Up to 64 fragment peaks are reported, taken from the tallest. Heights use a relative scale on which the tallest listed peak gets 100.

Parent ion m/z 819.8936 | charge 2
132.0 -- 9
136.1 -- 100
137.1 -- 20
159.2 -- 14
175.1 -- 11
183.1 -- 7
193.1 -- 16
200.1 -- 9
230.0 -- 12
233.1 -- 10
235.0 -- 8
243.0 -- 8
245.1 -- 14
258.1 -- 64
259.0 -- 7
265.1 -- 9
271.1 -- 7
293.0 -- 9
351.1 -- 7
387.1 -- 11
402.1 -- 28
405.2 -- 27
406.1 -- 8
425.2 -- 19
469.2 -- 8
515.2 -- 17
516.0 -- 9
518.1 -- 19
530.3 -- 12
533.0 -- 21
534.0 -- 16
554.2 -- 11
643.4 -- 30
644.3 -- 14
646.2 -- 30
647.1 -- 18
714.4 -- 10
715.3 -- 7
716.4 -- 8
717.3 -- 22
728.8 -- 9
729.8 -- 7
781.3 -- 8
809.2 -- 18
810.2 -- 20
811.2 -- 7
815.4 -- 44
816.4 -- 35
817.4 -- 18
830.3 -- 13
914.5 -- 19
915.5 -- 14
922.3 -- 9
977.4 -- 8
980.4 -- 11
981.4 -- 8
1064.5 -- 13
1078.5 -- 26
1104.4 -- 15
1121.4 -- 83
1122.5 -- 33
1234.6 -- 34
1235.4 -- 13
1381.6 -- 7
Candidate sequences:
* (+43.01)-DVFLGSFLYEYSR - 0.85
Modified residues: carbamylation on the N-terminus
Elemental formula: C77H107N17O23
Monoisotopic mass: 1637.7726 Da
Precursor mass error: +0.0 ppm
Intensity explained: 48%
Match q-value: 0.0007
Precursor neutral mass: 1637.773 Da
Order taken from the database: D1-V2, Y11-S12
Peaks accounted for:
132.0 -- 9 unknown
136.1 -- 100 imm Y
137.1 -- 20 unknown
159.2 -- 14 unknown
175.1 -- 11 y1
183.1 -- 7 unknown
193.1 -- 16 unknown
200.1 -- 9 unknown
230.0 -- 12 a2
233.1 -- 10 unknown
235.0 -- 8 unknown
243.0 -- 8 unknown
245.1 -- 14 y2-NH3
258.1 -- 64 b2
259.0 -- 7 unknown
265.1 -- 9 unknown
271.1 -- 7 unknown
293.0 -- 9 unknown
351.1 -- 7 unknown
387.1 -- 11 b3-H2O
402.1 -- 28 unknown
405.2 -- 27 b3
406.1 -- 8 b3 iso1
425.2 -- 19 y3
469.2 -- 8 unknown
515.2 -- 17 unknown
516.0 -- 9 unknown
518.1 -- 19 b4
530.3 -- 12 unknown
533.0 -- 21 unknown
534.0 -- 16 unknown
554.2 -- 11 y4
643.4 -- 30 unknown
644.3 -- 14 unknown
646.2 -- 30 unknown
647.1 -- 18 unknown
714.4 -- 10 unknown
715.3 -- 7 unknown
716.4 -- 8 unknown
717.3 -- 22 y5
728.8 -- 9 unknown
729.8 -- 7 unknown
781.3 -- 8 unknown
809.2 -- 18 b7
810.2 -- 20 unknown
811.2 -- 7 unknown
815.4 -- 44 unknown
816.4 -- 35 unknown
817.4 -- 18 unknown
830.3 -- 13 y6
914.5 -- 19 unknown
915.5 -- 14 unknown
922.3 -- 9 unknown
977.4 -- 8 y7
980.4 -- 11 unknown
981.4 -- 8 unknown
1064.5 -- 13 y8
1078.5 -- 26 unknown
1104.4 -- 15 y9-NH3
1121.4 -- 83 y9
1122.5 -- 33 y9 iso1
1234.6 -- 34 y10
1235.4 -- 13 y10 iso1
1381.6 -- 7 y11

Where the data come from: Proteins were proteolysed with trypsin. The peptide ions were fragmented by HCD. Fragment m/z values are accurate only to about 0.5.